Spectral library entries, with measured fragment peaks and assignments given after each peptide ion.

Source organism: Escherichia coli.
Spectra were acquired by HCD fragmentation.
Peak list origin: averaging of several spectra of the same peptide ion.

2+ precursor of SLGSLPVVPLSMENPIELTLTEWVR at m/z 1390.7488
mz:201.124, intensity:7, ann:b2
mz:225.330, intensity:5
mz:225.442, intensity:5
mz:225.553, intensity:2
mz:240.135, intensity:4, ann:b3-18
mz:268.203, intensity:3
mz:269.186, intensity:2
mz:280.167, intensity:3
mz:297.201, intensity:2
mz:309.157, intensity:5
mz:326.209, intensity:2
mz:327.168, intensity:15, ann:b4-18
mz:345.178, intensity:9, ann:b4
mz:365.220, intensity:3
mz:379.236, intensity:5
mz:383.231, intensity:5
mz:412.258, intensity:7
mz:422.241, intensity:11
mz:430.268, intensity:7, ann:a5
mz:440.252, intensity:19, ann:b5-18
mz:454.269, intensity:2
mz:458.263, intensity:9, ann:b5
mz:460.268, intensity:7, ann:y3
mz:478.302, intensity:4
mz:494.300, intensity:4
mz:512.312, intensity:3
mz:523.289, intensity:2
mz:535.327, intensity:3
mz:537.305, intensity:3, ann:b6-18
mz:539.321, intensity:2
mz:553.337, intensity:3
mz:555.317, intensity:2, ann:b6
mz:558.263, intensity:4, ann:internal-PLSME
mz:589.311, intensity:4, ann:y4
mz:622.358, intensity:8
mz:626.391, intensity:3, ann:a7
mz:636.374, intensity:7, ann:b7-18
mz:640.369, intensity:5
mz:654.387, intensity:5, ann:b7
mz:690.357, intensity:6, ann:y5
mz:707.448, intensity:3
mz:717.433, intensity:3
mz:725.459, intensity:5, ann:a8
mz:735.443, intensity:13, ann:b8-18
mz:753.455, intensity:6, ann:b8
mz:803.444, intensity:6, ann:y6
mz:904.492, intensity:10, ann:y7
mz:1014.531, intensity:11, ann:y17^2
mz:1017.577, intensity:9, ann:y8
mz:1064.064, intensity:3, ann:y18^2
mz:1146.620, intensity:6, ann:y9
mz:1162.130, intensity:5, ann:y20^2
mz:1356.758, intensity:25, ann:y11
mz:1470.802, intensity:12, ann:y12
mz:1599.844, intensity:8, ann:y13
mz:1730.886, intensity:7, ann:y14
mz:1817.926, intensity:10, ann:y15
mz:1931.011, intensity:3, ann:y16
mz:2010.047, intensity:3, ann:y17-18
mz:2011.042, intensity:4, ann:y17-17
mz:2028.047, intensity:100, ann:y17
mz:2127.120, intensity:11, ann:y18
mz:2226.205, intensity:2, ann:y19
mz:2323.241, intensity:17, ann:y20
Reliability: confident

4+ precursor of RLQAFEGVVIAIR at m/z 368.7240
mz:102.056, intensity:12, ann:E immonium
mz:110.072, intensity:7
mz:112.088, intensity:7, ann:R-17 immonium
mz:115.087, intensity:9
mz:116.071, intensity:48
mz:120.081, intensity:100, ann:F immonium
mz:129.103, intensity:12
mz:136.076, intensity:7
mz:141.103, intensity:16
mz:149.045, intensity:10
mz:155.119, intensity:8
mz:157.134, intensity:17
mz:158.093, intensity:9, ann:y1-17
mz:166.087, intensity:10
mz:167.056, intensity:14
mz:175.120, intensity:48, ann:y1
mz:183.114, intensity:9
mz:183.150, intensity:10
mz:185.166, intensity:9
mz:187.072, intensity:8, ann:internal-EG
mz:191.118, intensity:11, ann:b3-17^2
mz:197.130, intensity:8
mz:199.630, intensity:9, ann:b3^2
mz:200.140, intensity:22
mz:211.145, intensity:9
mz:217.135, intensity:9
mz:226.119, intensity:8
mz:249.124, intensity:7, ann:internal-FE-28
mz:270.194, intensity:25, ann:b2
mz:271.177, intensity:8, ann:y2-17
mz:277.120, intensity:9, ann:internal-FE
mz:287.220, intensity:14
mz:288.204, intensity:20, ann:y2
mz:299.062, intensity:16
mz:308.198, intensity:16
mz:327.079, intensity:38
mz:342.215, intensity:7, ann:y3-17
mz:359.241, intensity:89, ann:y3
mz:371.696, intensity:9
mz:386.190, intensity:7
mz:394.200, intensity:19
mz:398.253, intensity:22, ann:b3
mz:441.296, intensity:17, ann:a4
mz:469.291, intensity:31, ann:b4
mz:472.327, intensity:52, ann:y4
mz:502.745, intensity:36
mz:571.397, intensity:19, ann:y5
mz:616.357, intensity:14, ann:b5
mz:727.484, intensity:15, ann:y7
mz:745.395, intensity:9, ann:b6
mz:774.430, intensity:8, ann:a7
mz:802.424, intensity:65, ann:b7
mz:873.497, intensity:23, ann:a8
mz:901.490, intensity:21, ann:b8
Reliability: confident